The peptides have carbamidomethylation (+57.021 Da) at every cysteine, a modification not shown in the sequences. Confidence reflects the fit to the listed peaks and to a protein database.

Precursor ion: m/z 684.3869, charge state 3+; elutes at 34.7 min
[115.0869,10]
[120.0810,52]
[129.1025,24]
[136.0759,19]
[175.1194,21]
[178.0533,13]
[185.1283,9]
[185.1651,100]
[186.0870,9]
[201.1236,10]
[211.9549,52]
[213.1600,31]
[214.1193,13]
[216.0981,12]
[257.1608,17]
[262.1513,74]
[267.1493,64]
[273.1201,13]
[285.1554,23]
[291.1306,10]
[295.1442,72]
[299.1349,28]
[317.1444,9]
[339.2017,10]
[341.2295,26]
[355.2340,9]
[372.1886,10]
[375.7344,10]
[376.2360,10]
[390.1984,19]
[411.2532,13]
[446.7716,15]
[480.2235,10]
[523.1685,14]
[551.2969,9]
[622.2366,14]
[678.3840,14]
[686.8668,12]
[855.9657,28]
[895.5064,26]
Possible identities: {"LARPLQAAAAAGALATRGESR": 0.90}
Molecular formula: C86H151N31O27
Theoretical neutral mass: 2050.1396 Da
Explained intensity: 33%
Cleavages seen: 8 of 20
Measured neutral mass: 2050.139 Da
Interpreted peaks:
[115.0869,10] (none)
[120.0810,52] (none)
[129.1025,24] (none)
[136.0759,19] (none)
[175.1194,21] (y1)
[178.0533,13] (none)
[185.1283,9] (b2)
[185.1651,100] (none)
[186.0870,9] (none)
[201.1236,10] (none)
[211.9549,52] (none)
[213.1600,31] (none)
[214.1193,13] (int(AAA))
[216.0981,12] (y4-NH3++)
[257.1608,17] (none)
[262.1513,74] (y2)
[267.1493,64] (none)
[273.1201,13] (none)
[285.1554,23] (int(AAAA))
[291.1306,10] (none)
[295.1442,72] (none)
[299.1349,28] (none)
[317.1444,9] (none)
[339.2017,10] (int(PLQ))
[341.2295,26] (b3)
[355.2340,9] (none)
[372.1886,10] (none)
[375.7344,10] (b7++)
[376.2360,10] (none)
[390.1984,19] (none)
[411.2532,13] (b8++)
[446.7716,15] (b9++)
[480.2235,10] (none)
[523.1685,14] (none)
[551.2969,9] (none)
[622.2366,14] (none)
[678.3840,14] (precursor-H2O+++)
[686.8668,12] (y15++)
[855.9657,28] (y18++)
[895.5064,26] (b19++)

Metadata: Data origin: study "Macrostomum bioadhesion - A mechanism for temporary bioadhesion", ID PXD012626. Organism: Macrostomum lignano. Sample details: strain: DV1. Protease used: trypsin. Acquisition: HCD on Q Exactive.